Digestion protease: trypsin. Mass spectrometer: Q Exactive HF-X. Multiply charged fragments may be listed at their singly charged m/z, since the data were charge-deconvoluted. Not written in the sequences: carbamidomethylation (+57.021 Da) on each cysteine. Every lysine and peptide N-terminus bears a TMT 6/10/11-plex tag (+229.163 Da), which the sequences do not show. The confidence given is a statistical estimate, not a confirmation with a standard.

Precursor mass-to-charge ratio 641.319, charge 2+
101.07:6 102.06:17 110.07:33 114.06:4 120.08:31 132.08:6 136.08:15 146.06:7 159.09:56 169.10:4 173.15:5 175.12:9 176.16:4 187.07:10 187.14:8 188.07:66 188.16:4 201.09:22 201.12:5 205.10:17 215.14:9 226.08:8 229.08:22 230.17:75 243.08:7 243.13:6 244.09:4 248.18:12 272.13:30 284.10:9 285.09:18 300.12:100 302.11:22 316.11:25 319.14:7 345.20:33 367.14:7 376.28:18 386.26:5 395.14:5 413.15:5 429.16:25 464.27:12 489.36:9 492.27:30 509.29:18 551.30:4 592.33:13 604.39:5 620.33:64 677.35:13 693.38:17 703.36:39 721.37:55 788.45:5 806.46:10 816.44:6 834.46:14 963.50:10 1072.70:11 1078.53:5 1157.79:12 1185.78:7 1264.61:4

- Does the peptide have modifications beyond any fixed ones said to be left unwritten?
  No, none.

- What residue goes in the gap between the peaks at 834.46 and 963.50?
  With a residue mass of 129.04, glutamate (E) matches the gap of 129.04.

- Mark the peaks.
  205.10 = y1, 319.14 = y2, 345.20 = b1, 492.27 = b2, 620.33 = b3, 721.37 = b4, 834.46 = b5, 963.50 = b6, 302.11 = y2-NH3, 703.36 = b4-H2O, 816.44 = b5-H2O, 464.27 = a2, 592.33 = a3, 693.38 = a4, 806.46 = a5, 101.07 = immonium Q, 102.06 = immonium E, 120.08 = immonium F, 159.09 = immonium W, 230.17 = whole tag

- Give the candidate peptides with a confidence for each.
  DFQTLENW (prob. 99%)

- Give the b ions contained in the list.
  b1, b2, b3, b4, b5 and b6.

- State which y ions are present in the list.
  y1 and y2.